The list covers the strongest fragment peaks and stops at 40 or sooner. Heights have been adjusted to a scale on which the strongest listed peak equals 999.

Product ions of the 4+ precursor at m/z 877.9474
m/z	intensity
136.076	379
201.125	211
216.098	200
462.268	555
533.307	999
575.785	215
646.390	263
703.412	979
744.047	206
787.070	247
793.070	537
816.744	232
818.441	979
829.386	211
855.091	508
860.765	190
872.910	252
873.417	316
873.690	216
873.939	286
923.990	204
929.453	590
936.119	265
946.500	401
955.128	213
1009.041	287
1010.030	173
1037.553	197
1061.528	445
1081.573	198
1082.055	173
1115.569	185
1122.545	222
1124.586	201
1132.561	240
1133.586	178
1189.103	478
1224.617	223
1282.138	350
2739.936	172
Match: SQEHEQRLAALQGRLEGLGSSEADQDGLASTVR
Probability: 90%
PTMs: none
Explained intensity: 76%
Bond coverage: 14 of 32
Protein: Cytoskeleton-associated protein 4 (CKAP4, Q07065)
Residues: 441-473
Taxon: Homo sapiens
Observed mass: 3507.760 Da
Marked peaks: 201.125 [internal-TV], 216.098 [b2], 462.268 [y4], 533.307 [y5], 575.785 [b10++], 646.390 [y6], 703.412 [y7], 787.070 [y23+++], 793.070 [b22+++], 816.744 [b23+++], 818.441 [y8], 855.091 [b24+++], 873.690 [precursor-NH3++++], 873.939 [precursor-NH3++++ iso1], 923.990 [b16++], 936.119 [b26+++], 946.500 [y9], 955.128 [b27+++], 1009.041 [b18++], 1037.553 [b19++], 1061.528 [y10], 1115.569 [b21-H2O++], 1124.586 [b21++], 1132.561 [y11], 1189.103 [b22++], 1224.617 [b23++], 1282.138 [b24++]

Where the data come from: The sample derives from Homo sapiens. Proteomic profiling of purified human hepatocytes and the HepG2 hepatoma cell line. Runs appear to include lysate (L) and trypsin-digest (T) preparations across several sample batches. Sample details: method: Q Exactive, LC-MS/MS. Protease used: trypsin. Fragment ions were generated by HCD.